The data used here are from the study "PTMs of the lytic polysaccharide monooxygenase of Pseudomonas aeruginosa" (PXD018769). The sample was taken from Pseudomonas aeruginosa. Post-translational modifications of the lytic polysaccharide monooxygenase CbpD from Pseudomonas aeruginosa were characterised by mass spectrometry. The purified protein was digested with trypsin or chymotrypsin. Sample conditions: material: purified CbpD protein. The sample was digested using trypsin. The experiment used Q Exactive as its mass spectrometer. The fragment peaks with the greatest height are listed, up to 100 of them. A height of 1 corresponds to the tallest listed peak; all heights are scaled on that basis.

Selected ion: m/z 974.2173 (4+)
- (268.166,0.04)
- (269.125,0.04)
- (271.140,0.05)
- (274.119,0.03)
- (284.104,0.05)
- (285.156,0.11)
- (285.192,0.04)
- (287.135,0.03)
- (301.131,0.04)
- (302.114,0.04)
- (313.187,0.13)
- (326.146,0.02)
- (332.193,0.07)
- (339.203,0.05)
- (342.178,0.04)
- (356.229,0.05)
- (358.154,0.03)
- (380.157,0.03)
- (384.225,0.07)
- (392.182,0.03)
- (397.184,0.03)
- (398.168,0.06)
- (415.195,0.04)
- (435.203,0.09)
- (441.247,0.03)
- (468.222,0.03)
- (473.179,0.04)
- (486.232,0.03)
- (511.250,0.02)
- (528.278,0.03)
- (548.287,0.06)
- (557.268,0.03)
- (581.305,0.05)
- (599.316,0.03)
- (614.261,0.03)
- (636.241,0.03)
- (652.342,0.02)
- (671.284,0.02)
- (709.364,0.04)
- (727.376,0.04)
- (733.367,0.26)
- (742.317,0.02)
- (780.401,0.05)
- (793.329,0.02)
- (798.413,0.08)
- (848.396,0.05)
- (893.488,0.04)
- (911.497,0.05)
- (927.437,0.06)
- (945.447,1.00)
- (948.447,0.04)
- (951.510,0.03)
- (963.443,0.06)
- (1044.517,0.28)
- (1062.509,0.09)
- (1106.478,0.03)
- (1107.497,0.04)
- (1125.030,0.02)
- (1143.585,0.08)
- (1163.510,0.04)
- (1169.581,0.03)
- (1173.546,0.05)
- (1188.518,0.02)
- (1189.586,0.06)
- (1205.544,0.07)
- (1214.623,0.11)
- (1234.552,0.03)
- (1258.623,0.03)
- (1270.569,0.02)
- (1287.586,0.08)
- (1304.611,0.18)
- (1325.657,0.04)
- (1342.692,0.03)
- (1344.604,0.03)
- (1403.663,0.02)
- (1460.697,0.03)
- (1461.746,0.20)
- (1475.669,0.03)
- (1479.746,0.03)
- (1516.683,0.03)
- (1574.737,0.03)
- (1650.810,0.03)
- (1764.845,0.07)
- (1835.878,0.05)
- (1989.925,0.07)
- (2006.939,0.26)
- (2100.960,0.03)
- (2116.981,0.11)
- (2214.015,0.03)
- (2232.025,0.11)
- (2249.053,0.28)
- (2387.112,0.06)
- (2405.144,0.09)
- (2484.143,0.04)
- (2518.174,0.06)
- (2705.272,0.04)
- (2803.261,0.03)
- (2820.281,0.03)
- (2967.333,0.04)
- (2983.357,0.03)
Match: AAVAAGGTQALYDWNGVNQGNANGNHQAVVPDGQLCGAGK - 99%
Modified residues: none
Bonds covered: 26 of 39
Protein: Chitin-binding protein CbpD (cbpD, Q9I589)
Organism: Pseudomonas aeruginosa
Measured neutral mass: 3892.840 Da
Stretches of unproven order: A1-A4, G7-T8, W14-N15, G16-V17, N18-Q19, G20-N21, G24-N25, G33-Q34, G37-K40
Fragment ions:
| m/z | ion |
|---|---|
| 332.193 | y4 |
| 435.203 | y5 |
| 548.287 | y6 |
| 733.367 | y8 |
| 848.396 | y9 |
| 945.447 | y10 |
| 1044.517 | y11 |
| 1143.585 | y12 |
| 1214.623 | y13 |
| 1342.692 | y14 |
| 1479.746 | y15 |
| 1650.810 | y17 |
| 1764.845 | y18 |
| 1835.878 | y19 |
| 2006.939 | y21 |
| 2249.053 | y23 |
| 1125.030 | y23^2 |
| 2405.144 | y25 |
| 2705.272 | y27 |
| 2820.281 | y28 |
| 2983.357 | y29 |
| 313.187 | b4 |
| 384.225 | b5 |
| 441.247 | b6 |
| 599.316 | b8 |
| 727.376 | b9 |
| 798.413 | b10 |
| 911.497 | b11 |
| 1189.586 | b13 |
| 927.437 | y10-H2O |
| 1325.657 | y14-NH3 |
| 1989.925 | y21-NH3 |
| 2116.981 | y22-H2O |
| 2232.025 | y23-NH3 |
| 2803.261 | y28-NH3 |
| 581.305 | b8-H2O |
| 709.364 | b9-H2O |
| 780.401 | b10-H2O |
| 893.488 | b11-H2O |
| 285.192 | a4 |
| 356.229 | a5 |
| 269.125 | internal-GTQ-H2O |
| 271.140 | internal-NGV |
| 274.119 | internal-DW-CO |
| 287.135 | internal-GTQ |
| 301.131 | internal-WN |
| 302.114 | internal-DW |
| 342.178 | internal-VNQ |
| 358.154 | internal-WNG |
| 392.182 | internal-LYD |
| 398.168 | internal-PDGQ |
| 473.179 | internal-DWNG |
| 511.250 | internal-PDGQL |
| 614.261 | internal-PDGQLC |